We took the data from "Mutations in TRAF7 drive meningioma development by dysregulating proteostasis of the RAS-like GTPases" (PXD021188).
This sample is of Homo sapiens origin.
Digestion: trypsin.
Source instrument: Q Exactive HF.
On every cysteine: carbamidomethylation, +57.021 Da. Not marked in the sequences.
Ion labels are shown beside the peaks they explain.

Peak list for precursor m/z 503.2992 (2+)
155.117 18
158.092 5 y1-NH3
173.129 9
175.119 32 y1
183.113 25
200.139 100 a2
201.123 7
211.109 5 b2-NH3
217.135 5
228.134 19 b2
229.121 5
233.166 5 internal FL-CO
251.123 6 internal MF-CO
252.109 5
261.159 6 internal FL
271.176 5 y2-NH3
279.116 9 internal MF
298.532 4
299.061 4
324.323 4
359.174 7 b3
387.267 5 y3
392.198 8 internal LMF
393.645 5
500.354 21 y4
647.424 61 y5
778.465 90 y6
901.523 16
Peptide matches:
#1 NLMFLVLR: 99%
Mods: none; Calculated monoisotopic mass: 1004.5841 Da; Precursor mass error: -0.3 ppm; Explained intensity: 78%; Backbone bonds with an ion: 5 of 7; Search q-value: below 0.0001; Protein's organism: Homo sapiens; Neutral mass: 1004.584 Da